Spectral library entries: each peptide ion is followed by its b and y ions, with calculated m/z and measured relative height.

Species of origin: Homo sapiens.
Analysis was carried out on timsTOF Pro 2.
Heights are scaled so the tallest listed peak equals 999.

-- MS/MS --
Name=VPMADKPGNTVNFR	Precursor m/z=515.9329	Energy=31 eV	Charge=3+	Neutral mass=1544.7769
370.194  188 = b7²⁺
404.209  137 = y7²⁺
436.230  220 = y3
452.735  226 = y8²⁺
516.783  883 = y9²⁺
535.299  357 = y4
574.296  312 = y10²⁺
609.815  562 = y11²⁺
636.346  249 = y5
675.335  999 = y12²⁺
686.340  160 = b13²⁺
723.862  238 = y13²⁺
750.389  236 = y6
807.411  657 = y7
904.464  723 = y8
1011.493  131 = b10
1032.558  106 = y9
1147.585  114 = y10

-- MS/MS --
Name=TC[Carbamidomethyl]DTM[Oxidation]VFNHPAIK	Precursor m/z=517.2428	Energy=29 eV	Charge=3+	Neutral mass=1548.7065
262.086  574 = b2
377.113  629 = b3
428.287  355 = y4
463.266  607 = y8²⁺
478.160  662 = b4
536.784  744 = y9²⁺
565.346  470 = y5
587.308  548 = y10²⁺
625.196  314 = b5
644.821  485 = y11²⁺
679.389  688 = y6
724.264  562 = b6
826.457  999 = y7
925.525  303 = y8
1072.561  244 = y9

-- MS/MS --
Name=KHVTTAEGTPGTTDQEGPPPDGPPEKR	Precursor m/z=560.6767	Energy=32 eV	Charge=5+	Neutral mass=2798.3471
303.214  501 = y2
448.235  619 = y8²⁺
496.762  999 = y9²⁺
529.309  437 = y4
545.288  122 = y10²⁺
567.325  315 = b5
573.799  475 = y11²⁺
626.362  422 = y5
638.362  194 = b6
683.383  551 = y6
698.839  562 = b14²⁺
767.405  220 = b7
798.410  410 = y7
810.387  562 = y15²⁺
824.426  406 = b8
895.463  441 = y8
925.474  410 = b9
992.516  460 = y9
1089.569  118 = y10
1146.590  304 = y11

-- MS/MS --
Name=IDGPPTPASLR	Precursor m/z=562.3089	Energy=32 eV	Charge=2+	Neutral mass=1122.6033
229.118  99 = b2
286.140  116 = b3
288.203  73 = y2
375.235  197 = y3
383.193  124 = b4
446.272  69 = y4
480.245  54 = b5
543.325  665 = y5
581.293  86 = b6
644.373  360 = y6
678.346  29 = b7
741.425  999 = y7
836.415  74 = b9
838.478  85 = y8
895.500  246 = y9
949.499  59 = b10
1010.527  392 = y10

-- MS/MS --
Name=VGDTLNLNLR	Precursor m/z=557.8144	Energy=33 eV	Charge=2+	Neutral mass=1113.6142
272.124  408 = b3
373.172  406 = b4
402.246  164 = y3
486.256  191 = b5
515.330  483 = y4
600.299  346 = b6
629.373  999 = y5
742.457  599 = y6
843.505  215 = y7
940.510  419 = b9
958.532  223 = y8
1015.553  580 = y9

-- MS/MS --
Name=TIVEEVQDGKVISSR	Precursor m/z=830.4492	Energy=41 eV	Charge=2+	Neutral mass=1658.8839
314.207  791 = b3
349.183  714 = y3
443.250  999 = b4
462.267  571 = y4
561.336  440 = y5
572.293  553 = b5
746.452  969 = y7
799.420  280 = b7
861.479  666 = y8
914.447  559 = b8
989.537  321 = y9
1088.606  345 = y10
1198.631  577 = b11
1217.648  898 = y11
1445.759  345 = y13

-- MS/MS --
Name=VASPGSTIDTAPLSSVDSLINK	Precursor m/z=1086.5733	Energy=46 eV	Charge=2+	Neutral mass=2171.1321
374.240  969 = y3
412.219  992 = b5
574.356  999 = y5
600.299  586 = b7
689.383  421 = y6
828.410  804 = b9
929.457  751 = b10
962.515  526 = y9
1000.495  579 = b11
1097.547  548 = b12
1172.652  729 = y11
1210.631  488 = b13
1344.737  743 = y13
1459.764  864 = y14

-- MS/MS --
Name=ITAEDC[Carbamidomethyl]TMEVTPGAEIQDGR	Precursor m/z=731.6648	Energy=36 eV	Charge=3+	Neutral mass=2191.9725
232.140  373 = y2
471.736  831 = y9²⁺
475.226  490 = y4
522.259  435 = y10²⁺
588.310  185 = y5
717.353  225 = y6
752.359  310 = y14²⁺
788.390  196 = y7
791.324  216 = b7
845.411  660 = y8
922.365  205 = b8
942.464  999 = y9
1043.512  356 = y10
1051.407  202 = b9
1142.580  273 = y11
1150.475  305 = b10
1251.523  256 = b11

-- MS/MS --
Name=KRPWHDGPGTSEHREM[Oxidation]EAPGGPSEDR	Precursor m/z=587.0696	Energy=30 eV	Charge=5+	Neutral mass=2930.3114
407.688  999 = y8²⁺
419.188  658 = y3
566.786  256 = b10²⁺
603.273  225 = y5
717.316  603 = y7
814.369  926 = y8

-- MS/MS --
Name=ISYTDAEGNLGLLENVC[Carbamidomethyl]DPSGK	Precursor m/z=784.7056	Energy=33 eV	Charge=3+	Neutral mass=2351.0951
364.187  816 = b3
388.219  513 = y4
465.234  567 = b4
503.246  497 = y5
559.761  653 = y10²⁺
616.303  778 = y11²⁺
663.277  745 = y6
762.345  491 = y7
780.341  518 = b7
876.388  902 = y8
886.928  999 = y17²⁺
951.405  394 = b9
1005.431  616 = y9
1064.490  567 = b10
1118.515  567 = y10
1121.511  664 = b11
1288.620  600 = y12

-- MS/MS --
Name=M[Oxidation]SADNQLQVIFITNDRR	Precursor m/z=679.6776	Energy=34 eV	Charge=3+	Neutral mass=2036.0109
235.075  381 = b2
306.112  580 = b3
331.220  614 = y2
421.139  658 = b4
446.247  246 = y3
461.249  594 = y7²⁺
517.791  776 = y8²⁺
535.182  466 = b5
567.325  412 = y9²⁺
631.354  483 = y10²⁺
663.240  348 = b6
687.896  763 = y11²⁺
751.926  510 = y12²⁺
774.422  567 = y6
808.947  283 = y13²⁺
866.460  999 = y14²⁺
901.979  628 = y15²⁺
945.495  526 = y16²⁺
1034.574  283 = y8
1133.643  331 = y9

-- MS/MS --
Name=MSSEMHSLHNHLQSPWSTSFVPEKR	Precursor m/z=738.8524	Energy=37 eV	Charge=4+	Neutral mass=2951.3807
219.080  112 = b2
265.158  157 = y4²⁺
303.214  77 = y2
388.227  67 = y6²⁺
431.743  69 = y7²⁺
432.257  104 = y3
435.154  70 = b4
482.267  109 = y8²⁺
520.718  71 = b9²⁺
525.783  67 = y9²⁺
529.309  999 = y4
566.195  44 = b5
577.740  52 = b10²⁺
618.822  45 = y10²⁺
628.378  237 = y5
646.269  176 = b11²⁺
667.349  30 = y11²⁺
702.811  152 = b12²⁺
703.254  28 = b6
710.865  47 = y12²⁺
766.840  107 = b13²⁺
774.894  51 = y13²⁺
775.446  296 = y6
790.286  71 = b7
810.356  148 = b14²⁺
831.436  98 = y14²⁺
858.883  60 = b15²⁺
862.478  174 = y7
899.965  56 = y15²⁺
903.370  55 = b8
951.922  75 = b16²⁺
963.526  108 = y8
995.438  44 = b17²⁺
1025.516  61 = y17²⁺
1040.429  35 = b9
1045.962  37 = b18²⁺
1050.558  143 = y9
1089.478  99 = b19²⁺
1125.574  28 = y19²⁺
1154.472  32 = b10
1163.012  47 = b20²⁺
1212.547  50 = b21²⁺
1236.637  25 = y10
1291.531  25 = b11
1333.690  15 = y11
1404.615  58 = b12
1532.673  37 = b13
1619.705  32 = b14